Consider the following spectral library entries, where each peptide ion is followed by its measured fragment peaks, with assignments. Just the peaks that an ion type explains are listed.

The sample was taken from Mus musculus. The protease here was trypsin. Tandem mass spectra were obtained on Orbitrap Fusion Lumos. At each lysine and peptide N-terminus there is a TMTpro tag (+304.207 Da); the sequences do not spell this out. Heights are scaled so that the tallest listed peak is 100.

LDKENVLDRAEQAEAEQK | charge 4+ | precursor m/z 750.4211
mz 305.214 intensity 44 id cleaved tag
mz 418.298 intensity 25 id b1
mz 451.320 intensity 93 id y1
mz 490.273 intensity 31 id y6++
mz 533.325 intensity 32 id b2
mz 579.378 intensity 35 id y2
mz 654.395 intensity 17 id b6++
mz 708.419 intensity 13 id y3
mz 740.743 intensity 19 id b14+++
mz 779.457 intensity 25 id y4
mz 979.537 intensity 100 id y6
mz 1208.717 intensity 14 id b5
mz 1463.773 intensity 17 id y10
mz 1535.891 intensity 13 id b8
mz 2220.204 intensity 16 id b14
mz 2221.216 intensity 41 id b14 isotope
mz 2466.333 intensity 12 id y16
Est. probability: 0.99

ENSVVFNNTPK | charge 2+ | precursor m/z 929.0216
mz 305.214 intensity 21 id cleaved tag
mz 434.255 intensity 19 id b1
mz 451.319 intensity 20 id y1
mz 548.297 intensity 13 id b2
mz 548.372 intensity 100 id y2
mz 607.335 intensity 8 id a3
mz 617.321 intensity 9 id b3-H2O
mz 635.331 intensity 40 id b3
mz 649.419 intensity 13 id y3
mz 706.405 intensity 16 id a4
mz 716.392 intensity 13 id b4-H2O
mz 734.399 intensity 55 id b4
mz 763.459 intensity 13 id y4
mz 833.468 intensity 49 id b5
mz 877.505 intensity 9 id y5
mz 980.535 intensity 19 id b6
mz 1024.576 intensity 14 id y6
mz 1094.581 intensity 15 id b7
mz 1208.612 intensity 9 id b8
mz 1309.673 intensity 12 id b9
Est. probability: 0.99

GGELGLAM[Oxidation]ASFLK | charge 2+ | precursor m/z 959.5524
mz 305.215 intensity 29 id cleaved tag
mz 362.236 intensity 16 id b1
mz 419.259 intensity 9 id b2
mz 451.320 intensity 100 id y1
mz 520.305 intensity 15 id a3
mz 548.300 intensity 36 id b3
mz 564.403 intensity 37 id y2
mz 633.387 intensity 18 id a4
mz 661.385 intensity 32 id b4
mz 711.475 intensity 20 id y3
mz 718.406 intensity 55 id b5
mz 798.503 intensity 22 id y4
mz 803.496 intensity 27 id a6
mz 831.489 intensity 48 id b6
mz 869.546 intensity 26 id y5
mz 902.527 intensity 54 id b7
mz 952.579 intensity 23 id y6-CH4SO
mz 985.564 intensity 23 id b8-CH4SO
mz 1023.619 intensity 33 id y7-CH4SO
mz 1056.604 intensity 22 id b9-CH4SO
mz 1143.633 intensity 13 id b10-CH4SO
mz 1193.720 intensity 16 id y9-CH4SO
mz 1306.806 intensity 10 id y10-CH4SO
Est. probability: 0.99